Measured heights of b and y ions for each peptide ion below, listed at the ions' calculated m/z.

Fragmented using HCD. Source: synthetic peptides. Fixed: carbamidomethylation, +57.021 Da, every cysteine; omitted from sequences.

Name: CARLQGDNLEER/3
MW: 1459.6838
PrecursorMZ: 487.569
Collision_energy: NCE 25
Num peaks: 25
175.1190 239 y1
232.0750 41 b2
251.1337 42 b4^2+
273.6477 58 y4^2+
304.1616 406 y2
315.1630 318 b5^2+
330.6692 80 y5^2+
343.6738 75 b6^2+
388.1761 91 b3
388.1827 91 y6^2+
401.1872 370 b7^2+
433.2041 999 y3
458.2087 391 b8^2+
501.2602 197 b4
514.7507 131 b9^2+
546.2882 392 y4
615.3153 168 y10^2+
629.3188 194 b5
650.8339 163 y11^2+
660.3311 408 y5
686.3403 87 b6
775.3581 50 y6
801.3672 194 b7
832.3795 286 y7
915.4101 230 b8

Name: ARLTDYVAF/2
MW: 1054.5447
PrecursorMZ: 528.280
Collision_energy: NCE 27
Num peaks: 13
166.0863 710 y1
228.1455 5 b2
237.1234 544 y2
336.1918 9 y3
341.2296 3 b3
360.6874 44 b6^2+
410.2216 82 b7^2+
442.2773 10 b4
445.7402 26 b8^2+
557.3042 135 b5
720.3675 638 b6
819.4359 999 b7
890.4730 640 b8

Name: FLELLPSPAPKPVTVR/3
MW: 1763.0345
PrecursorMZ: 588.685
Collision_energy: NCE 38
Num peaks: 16
175.1190 85 y1
261.1598 55 b2
286.1818 45 y5^2+
350.2292 455 y6^2+
375.2350 63 y3
390.2024 47 b3
434.2742 113 y8^2+
474.3035 35 y4
526.3166 48 y10^2+
571.3562 246 y5
695.4106 19 b13^2+
699.4512 999 y6
713.4232 309 b6
867.5411 331 y8
897.5081 53 b8
1051.6259 202 y10

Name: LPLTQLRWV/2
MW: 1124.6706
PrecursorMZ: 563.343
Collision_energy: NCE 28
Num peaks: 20
118.0863 6 y1
211.1441 259 b2
304.1656 30 y2
324.2282 53 b3
401.7321 9 y6^2+
411.7634 20 b7^2+
425.2758 34 b4
458.2742 15 y7^2+
460.2667 68 y3
504.8031 41 b8^2+
506.8005 999 y8^2+
553.3344 34 b5
573.3508 105 y4
666.4185 9 b6
701.4093 155 y5
802.4570 501 y6
822.5196 45 b7
915.5411 399 y7
1008.5989 6 b8
1012.5938 192 y8

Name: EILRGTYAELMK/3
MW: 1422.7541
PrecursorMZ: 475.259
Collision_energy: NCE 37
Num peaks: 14
147.1128 999 y1
243.1339 221 b2
278.1533 747 y2
296.1622 49 y5^2+
391.2374 287 y3
520.2800 244 y4
534.7789 100 y9^2+
569.3406 41 b5
591.3171 625 y5
591.3210 625 y10^2+
670.3882 65 b6
754.3804 145 y6
904.4887 276 b8
1033.5312 33 b9

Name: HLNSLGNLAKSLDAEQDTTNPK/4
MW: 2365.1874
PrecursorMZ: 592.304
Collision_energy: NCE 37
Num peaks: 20
147.1128 266 y1
244.1656 999 y2
251.1503 459 b2
358.2085 197 y3
402.1983 44 y7^2+
425.2325 49 b8^2+
452.2252 295 b4
459.2562 256 y4
560.3038 505 y5
565.3093 129 b5
568.3146 125 b11^2+
622.3307 152 b6
675.3308 739 y6
682.3701 202 b13^2+
717.8886 45 b14^2+
736.3737 396 b7
782.4099 41 b15^2+
803.3893 301 y7
849.4577 221 b8
920.4948 357 b9